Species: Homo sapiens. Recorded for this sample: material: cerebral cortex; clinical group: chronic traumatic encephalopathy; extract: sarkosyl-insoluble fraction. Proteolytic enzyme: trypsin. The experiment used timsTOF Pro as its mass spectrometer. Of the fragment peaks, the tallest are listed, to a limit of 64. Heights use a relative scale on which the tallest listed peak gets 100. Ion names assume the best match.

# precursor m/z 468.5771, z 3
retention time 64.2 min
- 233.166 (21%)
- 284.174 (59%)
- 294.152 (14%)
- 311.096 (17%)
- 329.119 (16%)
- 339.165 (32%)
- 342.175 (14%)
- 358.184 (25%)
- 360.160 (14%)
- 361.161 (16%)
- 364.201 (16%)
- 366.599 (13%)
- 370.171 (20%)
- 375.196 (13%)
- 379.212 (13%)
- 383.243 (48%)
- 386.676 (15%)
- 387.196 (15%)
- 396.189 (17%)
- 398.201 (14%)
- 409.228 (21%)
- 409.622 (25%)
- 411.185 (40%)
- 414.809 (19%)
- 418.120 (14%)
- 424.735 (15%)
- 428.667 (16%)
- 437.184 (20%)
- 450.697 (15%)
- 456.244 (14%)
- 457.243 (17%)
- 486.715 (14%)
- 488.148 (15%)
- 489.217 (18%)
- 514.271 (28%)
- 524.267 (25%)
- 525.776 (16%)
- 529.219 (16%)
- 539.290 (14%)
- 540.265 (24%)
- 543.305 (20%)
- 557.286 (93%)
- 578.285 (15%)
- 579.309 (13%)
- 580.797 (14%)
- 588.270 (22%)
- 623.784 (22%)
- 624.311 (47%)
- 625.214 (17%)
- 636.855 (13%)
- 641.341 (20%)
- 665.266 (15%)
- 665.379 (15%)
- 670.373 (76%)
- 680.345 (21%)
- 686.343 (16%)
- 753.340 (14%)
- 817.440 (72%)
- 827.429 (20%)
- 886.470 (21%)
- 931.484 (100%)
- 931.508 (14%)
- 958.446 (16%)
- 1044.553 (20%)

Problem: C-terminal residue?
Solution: K (lysine).

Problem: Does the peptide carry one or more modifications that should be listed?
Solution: Yes, the following: propionamide on C8.

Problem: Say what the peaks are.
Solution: 284.174 y2 +HK | 383.243 y3 +V | 557.286 y4 +C[Propionamide] | 670.373 y5 +L | 817.440 y6 +F | 409.228 y6++ | 931.484 y7 +N | 1044.553 y8 +I | 636.855 y10++ +VE | 360.160 b3 +MVE | 540.265 y4-NH3 | 514.271 y8-NH3++ | 411.185 int(C[Propionamide]VH) | 456.244 int(VEIN) | 524.267 int(LC[Propionamide]VH)

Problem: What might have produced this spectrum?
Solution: MVEINFLC[Propionamide]VHK (0.99)

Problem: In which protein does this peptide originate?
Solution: Glycylpeptide N-tetradecanoyltransferase 1 (NMT1, P30419), residues 242 to 252 (not unique: other genes encoding it, 1).